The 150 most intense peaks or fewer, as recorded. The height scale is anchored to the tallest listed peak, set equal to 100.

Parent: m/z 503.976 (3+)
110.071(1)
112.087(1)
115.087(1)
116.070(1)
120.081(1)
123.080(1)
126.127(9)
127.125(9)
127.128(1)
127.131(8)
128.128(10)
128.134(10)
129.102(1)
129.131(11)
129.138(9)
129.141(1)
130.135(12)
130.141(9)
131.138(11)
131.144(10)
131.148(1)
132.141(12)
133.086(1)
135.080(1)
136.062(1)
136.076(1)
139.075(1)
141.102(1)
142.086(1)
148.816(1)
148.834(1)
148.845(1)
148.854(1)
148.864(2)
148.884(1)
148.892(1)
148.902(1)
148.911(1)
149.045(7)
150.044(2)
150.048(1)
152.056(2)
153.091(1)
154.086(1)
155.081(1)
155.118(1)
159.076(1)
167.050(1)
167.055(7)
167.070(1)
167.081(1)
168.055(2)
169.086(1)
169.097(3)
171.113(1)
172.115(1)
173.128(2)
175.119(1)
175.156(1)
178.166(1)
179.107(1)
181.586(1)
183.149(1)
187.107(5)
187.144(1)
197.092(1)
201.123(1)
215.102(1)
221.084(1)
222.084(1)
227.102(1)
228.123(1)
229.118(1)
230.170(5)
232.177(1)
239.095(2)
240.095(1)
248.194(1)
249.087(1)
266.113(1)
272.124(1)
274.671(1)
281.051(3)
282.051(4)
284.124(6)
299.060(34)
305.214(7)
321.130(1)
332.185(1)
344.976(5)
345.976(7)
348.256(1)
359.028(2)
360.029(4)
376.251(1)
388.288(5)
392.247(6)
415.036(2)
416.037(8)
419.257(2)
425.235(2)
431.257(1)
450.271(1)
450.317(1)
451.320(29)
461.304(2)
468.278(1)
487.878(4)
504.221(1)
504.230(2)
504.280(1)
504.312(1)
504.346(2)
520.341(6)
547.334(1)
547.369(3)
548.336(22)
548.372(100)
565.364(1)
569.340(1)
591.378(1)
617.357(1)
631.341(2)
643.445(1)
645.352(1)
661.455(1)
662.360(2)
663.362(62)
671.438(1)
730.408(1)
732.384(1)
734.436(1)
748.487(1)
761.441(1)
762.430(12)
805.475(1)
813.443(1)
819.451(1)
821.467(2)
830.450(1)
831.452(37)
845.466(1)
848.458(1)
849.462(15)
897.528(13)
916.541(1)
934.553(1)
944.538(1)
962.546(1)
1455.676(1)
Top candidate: (+304.21)-SGVDVSLPK(+304.21)
How sure: firm, 99%
Modified residues: a TMTpro tag on the N-terminus and a TMTpro tag on K9
Theoretical neutral mass: 1508.9059 Da
Intensity explained: 69%
Backbone bonds with an ion: 7 of 8
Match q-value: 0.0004
From protein: AHNAK nucleoprotein (Ahnak, E9Q616)
Position in protein: 1714-1722
Observed mass: 1508.906 Da
Peak labels: y1 at 451.32; y2 at 548.37; y3 at 661.46; y4 at 748.49; b1 at 392.25; b3 at 548.34; b4 at 663.36; b5 at 762.43; b6 at 849.46; b7 at 962.55; y3-H2O at 643.45; b2-H2O at 431.26; b4-H2O at 645.35; b6-H2O at 831.45; b7-H2O at 944.54; a3 at 520.34; a5 at 734.44; a6 at 821.47; a7 at 934.55; internal VS-H2O at 169.10; internal SL-CO at 173.13; internal VS at 187.11; internal SL at 201.12; internal VD at 215.10; internal GVD at 272.12; whole tag at 305.21; reporter ion at 126.13; reporter ion at 127.13; reporter ion at 127.13; reporter ion at 127.13; reporter ion at 128.13; reporter ion at 128.13; reporter ion at 129.13; reporter ion at 129.14; reporter ion at 129.14; reporter ion at 130.14; reporter ion at 130.14; reporter ion at 131.14; reporter ion at 131.14; reporter ion at 131.15; reporter ion at 132.14

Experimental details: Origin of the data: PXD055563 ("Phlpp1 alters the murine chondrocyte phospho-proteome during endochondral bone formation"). Species: Mus musculus. Conditions of this sample: material: chondrocytes; extract: phosphopeptide enriched (Fe-NTA); fraction: 07. Digested with trypsin. Acquisition was done on Orbitrap Fusion Lumos.